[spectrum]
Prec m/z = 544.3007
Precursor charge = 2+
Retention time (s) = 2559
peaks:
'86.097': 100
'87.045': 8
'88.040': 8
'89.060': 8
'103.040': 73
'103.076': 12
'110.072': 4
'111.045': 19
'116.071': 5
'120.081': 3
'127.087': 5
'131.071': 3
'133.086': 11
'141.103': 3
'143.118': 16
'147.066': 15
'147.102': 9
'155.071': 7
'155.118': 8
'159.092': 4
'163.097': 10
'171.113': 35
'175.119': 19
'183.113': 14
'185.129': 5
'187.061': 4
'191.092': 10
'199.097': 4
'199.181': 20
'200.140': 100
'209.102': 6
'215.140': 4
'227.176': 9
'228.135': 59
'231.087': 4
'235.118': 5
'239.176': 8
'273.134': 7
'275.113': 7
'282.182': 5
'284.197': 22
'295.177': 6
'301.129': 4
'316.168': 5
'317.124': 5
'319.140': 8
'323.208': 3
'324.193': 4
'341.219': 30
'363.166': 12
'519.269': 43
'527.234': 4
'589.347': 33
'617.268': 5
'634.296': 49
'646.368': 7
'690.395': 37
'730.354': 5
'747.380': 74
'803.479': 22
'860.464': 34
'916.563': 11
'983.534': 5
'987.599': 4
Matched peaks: 86.097 = L/I immonium, 159.092 = W immonium, 175.119 = y1, 199.181 = LI-CO internal, 200.140 = a2, 227.176 = LI internal, 228.135 = b2, 323.208 = b3-H2O, 324.193 = b3-NH3, 341.219 = b3, 519.269 = y4, 617.268 = y5-NH3, 634.296 = y5, 730.354 = y6-NH3, 747.380 = y6, 860.464 = y7
ID: NLILN[+0.9840]GTWR [confident, 99%]
Mods: deamidation on N5
Formula: C49H78N14O14
Calculated mass: 1086.5822 Da
Mass error: +4.3 ppm
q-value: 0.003
From protein: Putative Vitamin B12 transporter BtuB (NITINOP_2550, A0A0S4L0I7)
Position in protein: 283-291
Organism: Candidatus Nitrospira
Neutral mass: 1086.587 Da

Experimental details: The analysed material came from Candidatus Nitrospira inopinata. Proteins were digested with trypsin. For these measurements the instrument was Q Exactive HF and fragmentation was done by HCD.